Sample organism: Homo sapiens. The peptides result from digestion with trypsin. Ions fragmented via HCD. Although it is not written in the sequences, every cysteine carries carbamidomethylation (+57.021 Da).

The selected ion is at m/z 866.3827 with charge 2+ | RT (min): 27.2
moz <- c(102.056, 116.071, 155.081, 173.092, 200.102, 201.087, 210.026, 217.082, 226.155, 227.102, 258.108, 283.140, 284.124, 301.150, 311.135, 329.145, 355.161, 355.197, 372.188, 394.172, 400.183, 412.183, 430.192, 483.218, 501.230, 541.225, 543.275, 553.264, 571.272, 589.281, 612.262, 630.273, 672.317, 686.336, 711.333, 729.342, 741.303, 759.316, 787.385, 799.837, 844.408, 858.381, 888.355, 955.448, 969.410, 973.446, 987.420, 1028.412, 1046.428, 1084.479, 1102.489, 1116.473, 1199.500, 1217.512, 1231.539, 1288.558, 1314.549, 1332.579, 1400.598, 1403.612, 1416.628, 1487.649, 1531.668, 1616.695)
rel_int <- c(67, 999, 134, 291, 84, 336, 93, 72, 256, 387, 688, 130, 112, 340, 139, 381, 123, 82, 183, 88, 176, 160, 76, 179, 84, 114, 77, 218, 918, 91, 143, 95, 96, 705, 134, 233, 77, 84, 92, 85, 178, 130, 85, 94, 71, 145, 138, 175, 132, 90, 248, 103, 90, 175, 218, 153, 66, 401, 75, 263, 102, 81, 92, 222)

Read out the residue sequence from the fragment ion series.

Neutral precursor mass: 1730.751 Da, from m/z 866.3827 at charge 2+.

y series from the C-terminal end, starting value H2O + H+ (19.018):
y1 116.071: +97.053 = P
y? 589.281: +473.210 = a stretch of undetermined residues
y? 686.336: +97.055 = P
y? 787.385: +101.049 = T
y? 844.408: +57.023 = G
y? 973.446: +129.038 = E
y? 1102.489: +129.043 = E
y? 1231.539: +129.050 = E
y? 1332.579: +101.040 = T
y? 1403.612: +71.033 = A
y? 1531.668: +128.056 = a gap (could be Q, or A + G, in either order)
Difference between MH+ and the last y ion: 200.09 = a gap (could be A + E, in either order)

The b series is read from the N-terminus and starts from a proton (1.007):
b2 201.087: +200.080 = a gap (could be A + E, in either order)
b3 258.108: +57.021 = G
b4 329.145: +71.037 = A
b5 400.183: +71.038 = A
b6 501.230: +101.047 = T
b7 630.273: +129.043 = E
b8 759.316: +129.043 = E
b9 888.355: +129.039 = E
b11 1046.428: +158.073 = a gap (could be A + S, or G + T, in either order)
b? 1487.649: +441.221 = a stretch of undetermined residues
b? 1616.695: +129.046 = E
Step from the last b ion to MH+ less water: 97.05 = P

The complement of y 589.281 lies 344.16 from b 1487.649: a stretch of undetermined residues

These steps get as far as {200.080}GAATEEEGTP{344.16}EP, leaving the gaps open.

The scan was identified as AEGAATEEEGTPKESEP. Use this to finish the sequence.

200.080 Da is AE, whose residues add up to 200.080.
344.16 Da is KES, whose residues add up to 344.170.
The whole peptide comes to 1730.748 Da, against 1730.751 measured.

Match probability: 0.99
Assignments: 102.06 [E immonium]; 116.07 [y1]; 173.09 [a2]; 200.10 [internal-GAA]; 201.09 [b2]; 217.08 [internal-ES]; 226.16 [internal-PK]; 227.10 [y2-H2O]; 258.11 [b3]; 301.15 [a4]; 311.14 [b4-H2O]; 329.15 [b4]; 355.20 [internal-PKE]; 372.19 [a5]; 400.18 [b5]; 483.22 [b6-H2O]; 501.23 [b6]; 571.27 [y5-H2O]; 589.28 [y5]; 612.26 [b7-H2O]; 630.27 [b7]; 686.34 [y6]; 741.30 [b8-H2O]; 759.32 [b8]; 787.39 [y7]; 799.84 [b16-H2O++]; 844.41 [y8]; 888.36 [b9]; 973.45 [y9]; 1028.41 [b11-H2O]; 1046.43 [b11]; 1084.48 [y10-H2O]; 1102.49 [y10]; 1231.54 [y11]; 1332.58 [y12]; 1403.61 [y13]; 1487.65 [b15]; 1531.67 [y15]; 1616.70 [b16]